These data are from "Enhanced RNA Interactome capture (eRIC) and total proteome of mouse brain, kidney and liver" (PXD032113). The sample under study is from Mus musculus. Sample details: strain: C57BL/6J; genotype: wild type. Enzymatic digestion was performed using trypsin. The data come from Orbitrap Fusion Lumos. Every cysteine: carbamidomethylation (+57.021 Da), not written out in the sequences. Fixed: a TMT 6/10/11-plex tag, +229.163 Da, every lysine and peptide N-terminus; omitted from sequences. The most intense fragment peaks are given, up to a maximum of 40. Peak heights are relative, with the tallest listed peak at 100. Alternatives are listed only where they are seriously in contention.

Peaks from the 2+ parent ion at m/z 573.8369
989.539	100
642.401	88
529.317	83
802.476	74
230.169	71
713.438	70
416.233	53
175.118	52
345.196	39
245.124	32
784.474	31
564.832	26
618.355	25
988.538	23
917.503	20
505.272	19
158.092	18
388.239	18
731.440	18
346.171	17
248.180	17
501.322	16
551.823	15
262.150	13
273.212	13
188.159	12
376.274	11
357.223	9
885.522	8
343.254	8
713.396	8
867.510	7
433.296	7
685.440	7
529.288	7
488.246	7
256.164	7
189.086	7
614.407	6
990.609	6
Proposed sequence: DALLAATSR (confident)
PTMs: only the fixed ones | Theoretical neutral mass: 1145.6607 Da | Matched intensity: 76% | Bonds covered: 8 of 8 | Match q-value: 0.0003 | Protein match: La ribonucleoprotein 1B (Larp1b, F6U5V1) | Location: 24-32
Matched peaks: 642.401 (b4+), 529.317 (b3+), 802.476 (y8+), 230.169 (cleaved tag), 713.438 (b5+), 416.233 (b2+), 175.118 (y1+), 345.196 (b1+), 245.124 (y2-NH3+), 784.474 (b6+), 564.832 (parent-H2O++), 618.355 (y6+), 505.272 (y5+), 158.092 (y1-NH3+), 388.239 (a2+), 731.440 (y7+), 346.171 (y3-NH3+), 501.322 (a3+), 262.150 (y2+), 885.522 (b7+), 867.510 (b7-H2O+), 685.440 (a5+), 488.246 (y5-NH3+), 256.164 (internal-LAA), 189.086 (internal-TS), 614.407 (a4+)